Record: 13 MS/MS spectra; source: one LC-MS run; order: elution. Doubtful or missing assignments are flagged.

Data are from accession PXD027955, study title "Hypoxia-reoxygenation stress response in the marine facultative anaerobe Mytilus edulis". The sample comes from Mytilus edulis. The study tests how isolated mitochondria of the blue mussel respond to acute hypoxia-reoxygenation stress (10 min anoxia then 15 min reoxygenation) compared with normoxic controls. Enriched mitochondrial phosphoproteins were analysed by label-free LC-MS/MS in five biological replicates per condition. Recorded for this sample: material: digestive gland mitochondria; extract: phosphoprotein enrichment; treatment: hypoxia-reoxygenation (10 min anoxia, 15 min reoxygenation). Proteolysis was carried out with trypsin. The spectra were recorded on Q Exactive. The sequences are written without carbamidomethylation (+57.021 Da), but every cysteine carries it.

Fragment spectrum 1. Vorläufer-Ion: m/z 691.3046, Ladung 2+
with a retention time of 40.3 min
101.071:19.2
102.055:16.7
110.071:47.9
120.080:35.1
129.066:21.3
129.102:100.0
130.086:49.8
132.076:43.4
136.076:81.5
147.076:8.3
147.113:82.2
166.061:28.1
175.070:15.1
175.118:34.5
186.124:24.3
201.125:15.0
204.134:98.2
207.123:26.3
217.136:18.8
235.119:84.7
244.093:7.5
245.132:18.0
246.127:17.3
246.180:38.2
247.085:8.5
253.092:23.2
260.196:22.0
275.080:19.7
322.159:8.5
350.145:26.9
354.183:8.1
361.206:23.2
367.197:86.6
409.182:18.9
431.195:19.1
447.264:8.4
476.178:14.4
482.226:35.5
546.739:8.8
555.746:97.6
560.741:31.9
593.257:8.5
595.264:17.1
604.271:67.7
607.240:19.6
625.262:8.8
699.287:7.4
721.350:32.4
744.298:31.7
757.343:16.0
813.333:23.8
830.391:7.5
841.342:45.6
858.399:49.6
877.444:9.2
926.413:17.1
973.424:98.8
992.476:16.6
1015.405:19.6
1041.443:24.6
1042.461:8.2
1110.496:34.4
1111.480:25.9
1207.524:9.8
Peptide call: SSPHDTFQN(deam)YGK
Probability correct: 0.99
Precursor mass error: +0.0 ppm
Matched intensity: 67%
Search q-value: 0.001
Residues the ladder does not order: F7-Q8
Explained peaks: 147.113: y1+; 204.134: y2+; 367.197: y3+; 482.226: y4+; 757.343: y6+; 858.399: y7+; 973.424: y8+; 1110.496: y9+; 555.746: y9++; 1207.524: y10+; 604.271: y10++; 175.070: b2+; 409.182: b4+; 625.262: b6+; 1015.405: b9+; 129.102: y1-H2O+; 130.086: y1-NH3+; 186.124: y2-H2O+; 593.257: y5-NH3+; 546.739: y9-H2O++; 595.264: y10-H2O++; 607.240: b6-H2O+; 147.076: a2+; 207.123: int(PH-CO); 235.119: int(PH); 244.093: int(QN(deam)); 253.092: int(HD); 350.145: int(PHD); 101.071: imm. Q; 110.071: imm. H; 120.080: imm. F; 136.076: imm. Y

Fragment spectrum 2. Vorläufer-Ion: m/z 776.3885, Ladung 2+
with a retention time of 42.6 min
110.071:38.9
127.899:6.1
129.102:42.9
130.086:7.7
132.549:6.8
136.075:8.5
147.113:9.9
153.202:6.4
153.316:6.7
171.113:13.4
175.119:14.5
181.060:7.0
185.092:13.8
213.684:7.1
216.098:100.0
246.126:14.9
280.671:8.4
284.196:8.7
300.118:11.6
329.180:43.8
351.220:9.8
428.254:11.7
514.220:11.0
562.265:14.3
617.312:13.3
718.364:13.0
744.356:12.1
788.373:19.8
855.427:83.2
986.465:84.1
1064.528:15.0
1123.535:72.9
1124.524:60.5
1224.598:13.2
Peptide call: TNLVHMHNMALNR picked at isotope +1
Probability correct: 0.99
Matched intensity: 59%
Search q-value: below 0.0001
Residues the ladder does not order: T1-N2, N8-N12
Explained peaks: 175.119: y1+; 718.364: y6+; 855.427: y7+; 986.465: y8+; 1123.535: y9+; 562.265: y9++; 216.098: b2+; 329.180: b3+; 428.254: b4+; 110.071: imm. H

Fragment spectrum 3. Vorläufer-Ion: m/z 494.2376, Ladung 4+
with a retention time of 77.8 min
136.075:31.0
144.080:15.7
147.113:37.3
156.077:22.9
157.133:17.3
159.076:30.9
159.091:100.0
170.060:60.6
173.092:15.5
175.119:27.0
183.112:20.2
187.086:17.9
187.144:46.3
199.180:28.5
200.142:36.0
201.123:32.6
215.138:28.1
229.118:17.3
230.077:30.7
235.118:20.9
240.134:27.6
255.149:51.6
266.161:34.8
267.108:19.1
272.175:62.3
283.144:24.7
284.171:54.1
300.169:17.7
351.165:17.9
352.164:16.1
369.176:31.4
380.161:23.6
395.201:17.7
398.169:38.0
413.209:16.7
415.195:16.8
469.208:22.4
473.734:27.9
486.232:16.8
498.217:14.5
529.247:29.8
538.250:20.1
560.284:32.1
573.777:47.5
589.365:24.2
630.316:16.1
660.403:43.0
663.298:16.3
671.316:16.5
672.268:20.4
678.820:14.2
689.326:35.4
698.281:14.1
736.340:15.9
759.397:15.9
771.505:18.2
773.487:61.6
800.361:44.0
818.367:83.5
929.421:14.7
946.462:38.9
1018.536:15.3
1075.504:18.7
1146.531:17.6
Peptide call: WLDANN(deam)LAEKEEFEHK
Probability correct: 0.55
Close rivals: WLDAN(deam)NLAEKEEFEHK (0.40)
The fragments leave the site open.
Explained peaks (first sequence): 147.113: y1+; 284.171: y2+; 413.209: y3+; 560.284: y4+; 689.326: y5+; 818.367: y6+; 946.462: y7+; 473.734: y7++; 1075.504: y8+; 538.250: y8++; 1146.531: y9+; 573.777: y9++; 630.316: y10++; 300.169: b2+; 415.195: b3+; 486.232: b4+; 266.161: y2-H2O+; 395.201: y3-H2O+; 671.316: y5-H2O+; 800.361: y6-H2O+; 929.421: y7-NH3+; 529.247: y8-H2O++; 678.820: y11-H2O++; 736.340: y12-NH3++; 698.281: b6-NH3+; 272.175: a2+; 201.123: int(LD-CO); 229.118: int(LD); 230.077: int(NN(deam)); 267.108: int(EH); 159.091: imm. W

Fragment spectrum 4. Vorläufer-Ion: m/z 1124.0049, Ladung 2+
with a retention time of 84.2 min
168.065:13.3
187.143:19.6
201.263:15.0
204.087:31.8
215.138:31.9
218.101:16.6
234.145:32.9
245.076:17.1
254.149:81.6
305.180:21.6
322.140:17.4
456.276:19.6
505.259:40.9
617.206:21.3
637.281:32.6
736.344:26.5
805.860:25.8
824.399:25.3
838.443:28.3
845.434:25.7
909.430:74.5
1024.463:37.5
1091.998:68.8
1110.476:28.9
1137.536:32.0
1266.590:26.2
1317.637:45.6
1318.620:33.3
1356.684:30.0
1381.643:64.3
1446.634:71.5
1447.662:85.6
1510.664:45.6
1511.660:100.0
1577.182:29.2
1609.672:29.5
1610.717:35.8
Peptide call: LTGYSDVEDELDEM(ox)KAEASK picked at isotope +1
Probability correct: 0.99
Matched intensity: 47%
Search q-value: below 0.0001
Residues the ladder does not order: L1-T2, G3-D6, E8-D9, E13-K15, A16-E17, S19-K20
Explained peaks: 234.145: y2+; 305.180: y3+; 505.259: y5+; 909.430: y8+; 1024.463: y9+; 1137.536: y10+; 1266.590: y11+; 1510.664: y13+; 215.138: b2+; 637.281: b6+; 736.344: b7+; 845.434: y8-CH4SO+; 254.149: b3-H2O+; 187.143: a2+; 322.140: int(TGY); 1511.660: y13+ M+1

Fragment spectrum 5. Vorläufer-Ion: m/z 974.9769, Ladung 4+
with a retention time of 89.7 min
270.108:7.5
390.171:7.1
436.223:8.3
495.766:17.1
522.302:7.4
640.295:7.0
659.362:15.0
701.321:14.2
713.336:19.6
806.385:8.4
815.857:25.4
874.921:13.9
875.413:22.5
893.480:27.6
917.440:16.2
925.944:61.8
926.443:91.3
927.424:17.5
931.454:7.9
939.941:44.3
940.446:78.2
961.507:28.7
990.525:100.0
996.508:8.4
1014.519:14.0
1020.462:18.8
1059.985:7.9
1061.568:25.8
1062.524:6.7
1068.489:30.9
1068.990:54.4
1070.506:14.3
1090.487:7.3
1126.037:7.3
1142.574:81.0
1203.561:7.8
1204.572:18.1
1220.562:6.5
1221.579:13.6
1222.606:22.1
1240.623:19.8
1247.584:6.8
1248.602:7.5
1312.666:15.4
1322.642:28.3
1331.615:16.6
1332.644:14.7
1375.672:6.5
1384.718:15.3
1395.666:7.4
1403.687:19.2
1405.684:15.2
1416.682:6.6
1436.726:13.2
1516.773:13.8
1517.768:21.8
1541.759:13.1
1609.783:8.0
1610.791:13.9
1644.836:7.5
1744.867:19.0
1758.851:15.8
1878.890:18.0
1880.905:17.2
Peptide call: VTLPYTHTTPEYLQNPCPGDSSLTCAPPHSFLHR picked at isotope +3
Probability correct: 0.85
Matched intensity: 51%
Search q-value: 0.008
Residues the ladder does not order: V1-T9, P10-E11, P16-C17, P18-D20, S21-L23, P28-H29, S30-R34
Explained peaks: 659.362: y5+; 893.480: y7+; 990.525: y8+; 495.766: y8++; 1061.568: y9+; 1221.579: y10+; 1322.642: y11+; 1609.783: y14+; 1878.890: y17+; 939.941: y17++; 1068.489: y19++; 1014.519: b9+; 1240.623: b11+; 1403.687: b12+; 1516.773: b13+; 1644.836: b14+; 1758.851: b15+; 1203.561: y10-H2O+; 1204.572: y10-NH3+; 931.454: y17-NH3++; 1059.985: y19-NH3++; 996.508: b9-H2O+; 1222.606: b11-H2O+; 270.108: int(PGD); 701.321: int(PYTHTT); 940.446: y17++ M+1; 1068.990: y19++ M+1; 1517.768: b13+ M+1; 1610.791: y14+ M+1

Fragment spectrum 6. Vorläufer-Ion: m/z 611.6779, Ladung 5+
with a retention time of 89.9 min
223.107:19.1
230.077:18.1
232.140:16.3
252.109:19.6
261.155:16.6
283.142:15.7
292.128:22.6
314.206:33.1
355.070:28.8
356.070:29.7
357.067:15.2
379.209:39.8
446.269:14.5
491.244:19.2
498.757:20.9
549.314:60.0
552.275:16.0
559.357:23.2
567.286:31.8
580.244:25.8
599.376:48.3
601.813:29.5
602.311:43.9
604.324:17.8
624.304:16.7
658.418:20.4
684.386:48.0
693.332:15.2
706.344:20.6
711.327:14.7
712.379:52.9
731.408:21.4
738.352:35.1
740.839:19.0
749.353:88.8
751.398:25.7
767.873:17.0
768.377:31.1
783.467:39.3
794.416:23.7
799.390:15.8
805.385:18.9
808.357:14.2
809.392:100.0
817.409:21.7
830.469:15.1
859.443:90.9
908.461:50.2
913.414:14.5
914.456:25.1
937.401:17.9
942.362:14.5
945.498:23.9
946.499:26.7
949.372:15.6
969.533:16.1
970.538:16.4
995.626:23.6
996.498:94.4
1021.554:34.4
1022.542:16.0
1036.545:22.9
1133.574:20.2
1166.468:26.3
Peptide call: YQDNEDIHNVNDVSYNHHFYGIFGR picked at isotope +1
Probability correct: 0.85
Matched intensity: 32%
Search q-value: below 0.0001
Residues the ladder does not order: Y1-Q2, D3-V10, N11-V13, S14-Y15, G21-I22, G24-R25
Explained peaks: 232.140: y2+; 379.209: y3+; 549.314: y5+; 712.379: y6+; 859.443: y7+; 996.498: y8+; 498.757: y8++; 1133.574: y9+; 567.286: y9++; 624.304: y10++; 749.353: y12++; 913.414: y15++; 292.128: b2+; 740.839: y12-NH3++

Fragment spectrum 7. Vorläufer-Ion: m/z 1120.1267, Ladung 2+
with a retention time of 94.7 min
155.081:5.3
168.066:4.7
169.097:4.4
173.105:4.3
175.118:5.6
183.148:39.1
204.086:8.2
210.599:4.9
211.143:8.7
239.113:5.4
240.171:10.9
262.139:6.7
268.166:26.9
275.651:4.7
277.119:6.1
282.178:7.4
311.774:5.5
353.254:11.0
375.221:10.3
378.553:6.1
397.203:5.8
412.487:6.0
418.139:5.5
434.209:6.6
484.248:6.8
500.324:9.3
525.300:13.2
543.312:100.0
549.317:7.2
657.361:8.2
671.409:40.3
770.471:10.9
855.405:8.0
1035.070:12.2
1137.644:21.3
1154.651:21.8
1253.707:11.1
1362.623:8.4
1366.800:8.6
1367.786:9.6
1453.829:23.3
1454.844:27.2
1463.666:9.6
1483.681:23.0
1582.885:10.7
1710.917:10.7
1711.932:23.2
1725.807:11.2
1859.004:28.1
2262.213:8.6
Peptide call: LGPIFEQ(deam)SLVQQQVKPALDK
Probability correct: 0.95
Precursor mass error: +5.7 ppm
Matched intensity: 71%
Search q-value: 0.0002
Residues the ladder does not order: L1-G2, P16-A17, D19-K20
Explained peaks: 262.139: y2+; 375.221: y3+; 543.312: y5+; 671.409: y6+; 770.471: y7+; 1154.651: y10+; 1253.707: y11+; 1366.800: y12+; 1453.829: y13+; 1582.885: y14+; 1711.932: y15+; 1859.004: y16+; 1035.070: y18++; 268.166: b3+; 657.361: b6+; 525.300: y5-H2O+; 1137.644: y10-NH3+; 240.171: a3+; 155.081: int(GP); 169.097: int(PA); 183.148: int(PI-CO); 211.143: int(PI); 277.119: int(FE); 484.248: int(VQQQ); 1454.844: y13+ M+1

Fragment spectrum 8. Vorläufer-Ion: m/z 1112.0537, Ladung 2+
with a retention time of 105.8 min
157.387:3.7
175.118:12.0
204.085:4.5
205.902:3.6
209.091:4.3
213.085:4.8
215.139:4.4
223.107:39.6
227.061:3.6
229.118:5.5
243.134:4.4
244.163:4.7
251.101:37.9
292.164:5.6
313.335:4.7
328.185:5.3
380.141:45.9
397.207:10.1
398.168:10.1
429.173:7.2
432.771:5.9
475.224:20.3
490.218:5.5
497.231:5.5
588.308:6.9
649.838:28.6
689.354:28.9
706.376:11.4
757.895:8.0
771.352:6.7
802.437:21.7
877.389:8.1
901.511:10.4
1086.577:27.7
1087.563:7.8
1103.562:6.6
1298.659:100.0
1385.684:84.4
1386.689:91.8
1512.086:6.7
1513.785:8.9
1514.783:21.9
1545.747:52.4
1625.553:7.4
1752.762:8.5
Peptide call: LDVSMYKPEELNVTIAEDR picked at isotope +1
Probability correct: 0.85
Matched intensity: 30%
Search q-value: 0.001
Residues the ladder does not order: L1-D2, S4-Y6, P8-I15, A16-D18
Explained peaks: 175.118: y1+; 490.218: y4+; 1385.684: y12+; 1513.785: y13+; 229.118: b2+; 328.185: b3+; 397.207: b4-H2O+; 1386.689: y12+ M+1; 1514.783: y13+ M+1

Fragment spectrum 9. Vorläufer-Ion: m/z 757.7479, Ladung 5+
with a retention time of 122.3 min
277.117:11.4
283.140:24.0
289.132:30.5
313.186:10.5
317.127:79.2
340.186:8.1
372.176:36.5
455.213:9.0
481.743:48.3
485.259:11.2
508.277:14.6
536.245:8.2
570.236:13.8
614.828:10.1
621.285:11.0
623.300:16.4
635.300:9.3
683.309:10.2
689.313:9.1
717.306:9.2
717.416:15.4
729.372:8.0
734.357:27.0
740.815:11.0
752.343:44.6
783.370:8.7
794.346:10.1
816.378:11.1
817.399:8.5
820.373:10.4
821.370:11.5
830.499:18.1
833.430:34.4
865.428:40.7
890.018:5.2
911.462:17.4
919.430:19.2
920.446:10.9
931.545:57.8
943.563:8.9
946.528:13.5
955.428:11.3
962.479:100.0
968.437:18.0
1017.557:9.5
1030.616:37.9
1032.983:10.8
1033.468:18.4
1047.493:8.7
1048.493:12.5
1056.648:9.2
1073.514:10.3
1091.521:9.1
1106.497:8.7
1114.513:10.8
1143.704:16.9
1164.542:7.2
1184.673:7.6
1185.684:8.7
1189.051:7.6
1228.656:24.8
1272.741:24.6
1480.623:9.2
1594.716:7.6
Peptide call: CGVPDVSHFHVQGN(deam)M(ox)DIKDVEYFEPLEDDFVK picked at isotope +2
Probability correct: 0.45
Close rivals: CGVPDVSHFHVQGNM(ox)DIKDVEYFEPLEDDFVK picked at isotope +3 (0.30); CGVPDVSHFHVQ(deam)GNM(ox)DIKDVEYFEPLEDDFVK picked at isotope +2 (0.10)
Deamidation and a 13C precursor both add about 1 Da.
Explained peaks (first sequence): 508.277: y4+; 623.300: y5+; 752.343: y6+; 865.428: y7+; 962.479: y8+; 481.743: y8++; 1091.521: y9+; 317.127: b3+; 455.213: b12+++; 1073.514: y9-H2O+; 289.132: a3+; 340.186: int(EPL); 536.245: int(PDVSH); 570.236: int(PLEDD); 683.309: int(PDVSHF); 717.306: int(PLEDDF)

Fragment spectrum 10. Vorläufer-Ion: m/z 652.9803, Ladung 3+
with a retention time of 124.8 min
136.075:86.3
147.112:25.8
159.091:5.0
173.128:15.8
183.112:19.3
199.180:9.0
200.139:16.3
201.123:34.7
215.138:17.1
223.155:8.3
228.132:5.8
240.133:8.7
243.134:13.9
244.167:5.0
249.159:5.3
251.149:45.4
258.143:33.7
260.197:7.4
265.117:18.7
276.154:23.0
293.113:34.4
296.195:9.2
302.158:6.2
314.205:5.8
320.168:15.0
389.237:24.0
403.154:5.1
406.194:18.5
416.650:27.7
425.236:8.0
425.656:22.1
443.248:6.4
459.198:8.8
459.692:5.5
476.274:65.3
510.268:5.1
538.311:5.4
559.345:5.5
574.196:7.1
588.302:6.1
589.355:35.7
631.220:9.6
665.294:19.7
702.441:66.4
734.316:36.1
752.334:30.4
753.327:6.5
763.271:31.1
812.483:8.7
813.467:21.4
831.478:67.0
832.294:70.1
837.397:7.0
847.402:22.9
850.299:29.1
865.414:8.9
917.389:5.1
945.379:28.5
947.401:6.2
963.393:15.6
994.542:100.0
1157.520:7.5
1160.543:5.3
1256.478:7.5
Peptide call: HLS(ph)SSGNSLYELLSLEK
Probability correct: 0.65
Close rivals: HLSS(ph)SGNSLYELLSLEK (0.25); HLSSS(ph)GNSLYELLSLEK (0.10)
The fragments leave the site open.
Explained peaks (first sequence): 147.112: y1+; 276.154: y2+; 389.237: y3+; 476.274: y4+; 589.355: y5+; 702.441: y6+; 831.478: y7+; 994.542: y8+; 251.149: b2+; 763.271: b7+; 850.299: b8+; 425.656: b8++; 963.393: b9+; 258.143: y2-H2O+; 813.467: y7-H2O+; 320.168: b3-H3PO4+; 574.196: b5-H2O+; 631.220: b6-H2O+; 665.294: b7-H3PO4+; 752.334: b8-H3PO4+; 832.294: b8-H2O+; 416.650: b8-H2O++; 865.414: b9-H3PO4+; 945.379: b9-H2O+; 1157.520: b11-H3PO4+; 223.155: a2+; 173.128: int(SL-CO); 183.112: int(SL-H2O); 201.123: int(SL); 215.138: int(EL-CO); 243.134: int(EL); 265.117: int(YE-CO); 293.113: int(YE); 296.195: int(LLS-H2O); 314.205: int(LLS); 406.194: int(LYE); 443.248: int(ELLS); 136.075: imm. Y

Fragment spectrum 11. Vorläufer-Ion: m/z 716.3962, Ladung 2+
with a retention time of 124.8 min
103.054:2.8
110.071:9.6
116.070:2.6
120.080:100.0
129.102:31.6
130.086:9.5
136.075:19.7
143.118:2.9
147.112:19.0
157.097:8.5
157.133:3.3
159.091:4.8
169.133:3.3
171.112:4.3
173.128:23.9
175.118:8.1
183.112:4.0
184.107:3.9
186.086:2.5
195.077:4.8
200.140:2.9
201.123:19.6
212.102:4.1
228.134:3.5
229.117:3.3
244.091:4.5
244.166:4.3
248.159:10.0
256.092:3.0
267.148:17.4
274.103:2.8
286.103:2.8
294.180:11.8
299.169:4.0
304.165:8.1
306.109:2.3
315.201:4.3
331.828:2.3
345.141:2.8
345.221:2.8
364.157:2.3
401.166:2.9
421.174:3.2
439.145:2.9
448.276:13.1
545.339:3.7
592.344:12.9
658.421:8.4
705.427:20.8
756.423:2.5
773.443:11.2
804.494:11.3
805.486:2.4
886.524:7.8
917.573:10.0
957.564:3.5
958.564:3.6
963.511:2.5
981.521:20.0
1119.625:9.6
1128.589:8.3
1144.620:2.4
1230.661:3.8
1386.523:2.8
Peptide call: SLSDAAIDISLGLR picked at isotope +1
Probability correct: 0.99
Matched intensity: 18%
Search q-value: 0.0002
Residues the ladder does not order: S1-L2, S3-A5, S10-L11, G12-L13
Explained peaks: 175.118: y1+; 345.221: y3+; 545.339: y5+; 658.421: y6+; 773.443: y7+; 886.524: y8+; 957.564: y9+; 1230.661: y12+; 201.123: b2+; 756.423: y7-NH3+; 183.112: b2-H2O+; 173.128: a2+; 958.564: y9+ M+1

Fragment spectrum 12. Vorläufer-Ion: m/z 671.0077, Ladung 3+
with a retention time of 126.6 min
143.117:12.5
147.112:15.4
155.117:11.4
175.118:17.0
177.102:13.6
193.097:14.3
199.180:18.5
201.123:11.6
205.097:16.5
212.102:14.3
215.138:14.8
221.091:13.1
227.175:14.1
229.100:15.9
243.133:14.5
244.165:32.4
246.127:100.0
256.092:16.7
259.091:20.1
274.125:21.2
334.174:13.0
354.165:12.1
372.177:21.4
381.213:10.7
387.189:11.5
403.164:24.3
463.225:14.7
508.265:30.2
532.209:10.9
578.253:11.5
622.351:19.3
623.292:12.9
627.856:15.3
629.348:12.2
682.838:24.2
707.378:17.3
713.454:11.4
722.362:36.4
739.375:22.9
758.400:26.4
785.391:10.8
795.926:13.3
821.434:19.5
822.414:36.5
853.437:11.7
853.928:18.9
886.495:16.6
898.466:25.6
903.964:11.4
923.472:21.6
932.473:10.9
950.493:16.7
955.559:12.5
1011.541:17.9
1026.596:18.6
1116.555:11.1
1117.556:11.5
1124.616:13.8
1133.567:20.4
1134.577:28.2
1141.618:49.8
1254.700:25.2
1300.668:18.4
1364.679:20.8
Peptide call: unidentified

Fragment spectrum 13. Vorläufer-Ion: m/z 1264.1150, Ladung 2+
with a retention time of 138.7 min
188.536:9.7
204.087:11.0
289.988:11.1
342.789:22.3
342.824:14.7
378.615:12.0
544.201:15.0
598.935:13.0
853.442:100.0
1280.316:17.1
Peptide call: ENKLNEEESDIWSVPSEFFVK picked at isotope +1
Probability correct: 0.55
Explained peaks: 853.442: y7+